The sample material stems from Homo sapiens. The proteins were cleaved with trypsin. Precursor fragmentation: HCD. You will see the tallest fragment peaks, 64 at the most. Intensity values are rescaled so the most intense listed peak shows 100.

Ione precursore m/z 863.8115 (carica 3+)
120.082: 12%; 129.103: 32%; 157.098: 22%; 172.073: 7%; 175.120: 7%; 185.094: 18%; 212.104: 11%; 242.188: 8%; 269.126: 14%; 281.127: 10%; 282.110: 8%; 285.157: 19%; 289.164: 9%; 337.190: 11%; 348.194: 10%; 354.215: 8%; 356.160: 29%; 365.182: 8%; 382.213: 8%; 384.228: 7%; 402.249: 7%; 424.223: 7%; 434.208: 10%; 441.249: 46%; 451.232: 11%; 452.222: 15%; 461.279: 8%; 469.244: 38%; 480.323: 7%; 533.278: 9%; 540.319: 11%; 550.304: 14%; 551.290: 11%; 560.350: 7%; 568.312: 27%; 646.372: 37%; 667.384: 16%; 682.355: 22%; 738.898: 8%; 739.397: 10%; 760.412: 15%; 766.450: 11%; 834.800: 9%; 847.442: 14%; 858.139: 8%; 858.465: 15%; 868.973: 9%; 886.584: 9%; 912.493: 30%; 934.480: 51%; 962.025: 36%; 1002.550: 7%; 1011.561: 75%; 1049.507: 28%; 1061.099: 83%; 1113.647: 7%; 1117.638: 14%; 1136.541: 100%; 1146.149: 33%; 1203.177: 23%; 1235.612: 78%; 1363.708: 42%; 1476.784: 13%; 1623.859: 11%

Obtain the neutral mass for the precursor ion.
2588.413 Da. Working: subtract the proton mass 1.00728 from the m/z, then multiply by 3.

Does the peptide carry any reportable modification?
Modifications to report: none.

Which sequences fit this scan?
1) SPNGLVVVSIFIKVSDSSNPFLNR, almost certain

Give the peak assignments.
175.120: y1 | 289.164: y2 | 402.249: y3 | 646.372: y5 | 760.412: y6 | 847.442: y7 | 424.223: y7++ | 934.480: y8 | 1049.507: y9 | 1136.541: y10 | 1235.612: y11 | 1363.708: y12 | 682.355: y12++ | 1476.784: y13 | 738.898: y13++ | 1623.859: y14 | 868.973: y15++ | 912.493: y16++ | 962.025: y17++ | 1011.561: y18++ | 1061.099: y19++ | 1117.638: y20++ | 1146.149: y21++ | 1203.177: y22++ | 834.800: y23+++ | 185.094: b2 | 356.160: b4 | 469.244: b5 | 568.312: b6 | 667.384: b7 | 766.450: b8 | 1113.647: b11 | 1002.550: y18-H2O++ | 281.127: b3-H2O | 282.110: b3-NH3 | 451.232: b5-H2O | 452.222: b5-NH3 | 550.304: b6-H2O | 551.290: b6-NH3 | 157.098: a2 | 441.249: a5 | 540.319: a6 | 858.139: precursor-NH3+++ | 172.073: internal NG | 212.104: internal PN | 242.188: internal IK | 269.126: internal PNG | 285.157: internal NGL | 348.194: internal SIF | 382.213: internal PNGL | 384.228: internal NGLV | 461.279: internal SIFI | 120.082: imm F | 739.397: y13++ M+1